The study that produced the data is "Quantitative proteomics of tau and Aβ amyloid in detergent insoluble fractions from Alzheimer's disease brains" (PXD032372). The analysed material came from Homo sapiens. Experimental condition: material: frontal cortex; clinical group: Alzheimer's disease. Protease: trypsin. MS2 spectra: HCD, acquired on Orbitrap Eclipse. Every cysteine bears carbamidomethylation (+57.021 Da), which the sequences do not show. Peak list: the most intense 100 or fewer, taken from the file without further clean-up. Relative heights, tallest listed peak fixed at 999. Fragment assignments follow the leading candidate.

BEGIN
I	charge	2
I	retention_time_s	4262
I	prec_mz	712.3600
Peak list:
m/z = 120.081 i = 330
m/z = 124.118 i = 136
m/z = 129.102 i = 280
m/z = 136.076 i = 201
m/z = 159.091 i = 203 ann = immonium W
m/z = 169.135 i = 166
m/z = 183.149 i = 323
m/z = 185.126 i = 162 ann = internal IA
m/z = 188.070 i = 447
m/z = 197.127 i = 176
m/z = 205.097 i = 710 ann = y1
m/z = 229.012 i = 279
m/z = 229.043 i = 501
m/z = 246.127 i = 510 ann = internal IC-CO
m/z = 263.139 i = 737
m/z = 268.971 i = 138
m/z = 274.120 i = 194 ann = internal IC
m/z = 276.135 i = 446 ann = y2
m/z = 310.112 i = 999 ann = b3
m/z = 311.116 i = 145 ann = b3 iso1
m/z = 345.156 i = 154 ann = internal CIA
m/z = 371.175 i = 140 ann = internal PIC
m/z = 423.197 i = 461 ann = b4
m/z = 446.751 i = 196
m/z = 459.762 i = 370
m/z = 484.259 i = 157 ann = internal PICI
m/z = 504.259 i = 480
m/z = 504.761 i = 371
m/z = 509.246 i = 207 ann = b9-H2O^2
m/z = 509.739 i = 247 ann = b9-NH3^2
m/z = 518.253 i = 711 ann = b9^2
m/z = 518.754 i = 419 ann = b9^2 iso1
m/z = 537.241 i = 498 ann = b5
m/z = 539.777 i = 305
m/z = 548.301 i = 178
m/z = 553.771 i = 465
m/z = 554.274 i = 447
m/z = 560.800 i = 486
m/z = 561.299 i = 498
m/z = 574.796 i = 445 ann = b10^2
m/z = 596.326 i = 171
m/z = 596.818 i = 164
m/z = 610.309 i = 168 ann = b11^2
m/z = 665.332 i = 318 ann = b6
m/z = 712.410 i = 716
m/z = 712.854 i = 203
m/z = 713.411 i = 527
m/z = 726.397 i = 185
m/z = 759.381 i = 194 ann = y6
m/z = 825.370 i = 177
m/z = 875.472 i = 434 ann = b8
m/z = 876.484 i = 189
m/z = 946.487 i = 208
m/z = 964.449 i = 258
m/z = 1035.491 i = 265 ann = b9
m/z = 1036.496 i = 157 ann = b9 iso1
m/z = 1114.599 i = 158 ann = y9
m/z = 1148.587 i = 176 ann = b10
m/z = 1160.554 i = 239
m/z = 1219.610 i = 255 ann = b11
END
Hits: {"DGHLNKPICIAW": "very strong"}
Chemical formula: C64H98N18O17S
Calculated monoisotopic mass: 1422.7078 Da
Mass error: -1.7 ppm
Matched intensity: 46%
Bonds covered: 8 of 11
Protein: Deubiquitinating protein VCPIP1 (VCPIP1, Q96JH7)
Measured neutral mass: 1422.705 Da
Residues the ladder does not order: D1-H3, P7-I8